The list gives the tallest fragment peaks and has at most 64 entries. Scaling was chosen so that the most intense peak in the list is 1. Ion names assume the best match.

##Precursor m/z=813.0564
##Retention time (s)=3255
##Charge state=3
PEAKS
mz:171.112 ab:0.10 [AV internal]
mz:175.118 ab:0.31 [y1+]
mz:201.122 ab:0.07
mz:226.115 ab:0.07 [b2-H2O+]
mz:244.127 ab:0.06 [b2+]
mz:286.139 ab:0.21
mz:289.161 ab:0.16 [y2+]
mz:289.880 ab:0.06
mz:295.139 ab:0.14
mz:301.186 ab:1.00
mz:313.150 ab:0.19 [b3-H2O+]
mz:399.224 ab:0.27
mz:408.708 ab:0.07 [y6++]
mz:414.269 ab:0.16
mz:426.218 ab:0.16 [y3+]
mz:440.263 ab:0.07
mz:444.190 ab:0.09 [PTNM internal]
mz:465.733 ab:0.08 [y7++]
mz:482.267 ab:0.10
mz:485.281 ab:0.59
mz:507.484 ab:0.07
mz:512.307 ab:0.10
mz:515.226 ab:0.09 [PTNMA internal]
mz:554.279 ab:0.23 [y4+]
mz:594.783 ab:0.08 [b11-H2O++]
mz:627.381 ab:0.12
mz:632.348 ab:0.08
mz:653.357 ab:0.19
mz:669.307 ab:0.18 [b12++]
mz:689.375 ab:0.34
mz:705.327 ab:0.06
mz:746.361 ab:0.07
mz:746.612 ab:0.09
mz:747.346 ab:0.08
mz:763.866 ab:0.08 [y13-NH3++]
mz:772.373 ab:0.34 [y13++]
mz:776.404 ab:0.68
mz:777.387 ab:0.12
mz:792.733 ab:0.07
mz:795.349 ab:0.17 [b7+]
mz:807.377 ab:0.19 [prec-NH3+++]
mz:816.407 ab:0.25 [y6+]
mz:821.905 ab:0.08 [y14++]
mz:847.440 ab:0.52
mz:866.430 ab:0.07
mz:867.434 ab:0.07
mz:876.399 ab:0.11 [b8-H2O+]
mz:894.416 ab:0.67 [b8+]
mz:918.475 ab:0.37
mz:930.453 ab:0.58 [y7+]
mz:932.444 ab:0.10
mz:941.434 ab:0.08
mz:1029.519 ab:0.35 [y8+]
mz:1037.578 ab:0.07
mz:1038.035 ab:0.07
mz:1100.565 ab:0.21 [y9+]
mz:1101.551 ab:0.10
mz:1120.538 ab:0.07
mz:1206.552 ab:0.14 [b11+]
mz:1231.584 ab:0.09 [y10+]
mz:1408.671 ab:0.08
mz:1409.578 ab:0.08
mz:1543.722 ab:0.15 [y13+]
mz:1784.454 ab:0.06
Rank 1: KDSETSFVPTNMAVNYVQHNR
Confidence in the match: secure, 99%
Modified residues: none; Bond coverage: 12 of 20; Taxon: Homo sapiens; Measured neutral mass: 2436.147 Da

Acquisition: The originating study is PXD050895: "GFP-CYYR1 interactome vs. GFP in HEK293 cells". Biological source: Homo sapiens. The sample: strain: HEK293; material: cell lysate; extract: GFP-Trap affinity pull-down. Digest: trypsin. Instrument: Q Exactive HF-X; fragmentation: HCD.